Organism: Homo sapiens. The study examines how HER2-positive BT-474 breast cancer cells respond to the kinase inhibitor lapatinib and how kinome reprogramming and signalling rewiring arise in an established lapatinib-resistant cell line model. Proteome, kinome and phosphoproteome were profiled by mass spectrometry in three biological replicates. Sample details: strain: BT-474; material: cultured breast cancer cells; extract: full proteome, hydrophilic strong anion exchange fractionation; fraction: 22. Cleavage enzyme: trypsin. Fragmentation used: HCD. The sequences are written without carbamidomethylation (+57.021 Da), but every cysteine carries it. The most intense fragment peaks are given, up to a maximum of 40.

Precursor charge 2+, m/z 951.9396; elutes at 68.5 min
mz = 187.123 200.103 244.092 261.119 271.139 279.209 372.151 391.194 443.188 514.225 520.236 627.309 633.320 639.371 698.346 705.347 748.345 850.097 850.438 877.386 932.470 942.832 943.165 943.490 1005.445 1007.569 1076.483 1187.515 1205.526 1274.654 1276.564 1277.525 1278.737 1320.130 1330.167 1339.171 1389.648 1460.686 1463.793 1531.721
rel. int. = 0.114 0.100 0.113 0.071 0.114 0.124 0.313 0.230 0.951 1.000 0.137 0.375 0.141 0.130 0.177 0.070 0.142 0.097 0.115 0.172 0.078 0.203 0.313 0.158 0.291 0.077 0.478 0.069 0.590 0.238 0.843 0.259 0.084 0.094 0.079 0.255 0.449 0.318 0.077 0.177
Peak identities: 200.10 [AQ internal] | 244.09 [b2] | 271.14 [AQA internal] | 372.15 [b3] | 391.19 [y3] | 443.19 [b4] | 514.23 [b5] | 520.24 [y4] | 627.31 [b6] | 633.32 [y5] | 698.35 [b7] | 748.35 [y6] | 877.39 [y7] | 1005.45 [y8] | 1076.48 [y9] | 1187.52 [y10-H2O] | 1205.53 [y10] | 1276.56 [y11] | 1389.65 [y12] | 1460.69 [y13] | 1531.72 [y14]
Possible sequences:
#1 [Carbamyl]-EAQAALAEAQEDLESER (prob. 99%)
Modified residues: carbamylation on the N-terminus | Elemental formula: C76H123N23O34 | Mass error: +2.3 ppm | Protein: Myosin-14 (MYH14, Q7Z406) | Organism: Homo sapiens | Precursor neutral mass: 1901.865 Da | Stretches of unproven order: E1-A2, S15-R17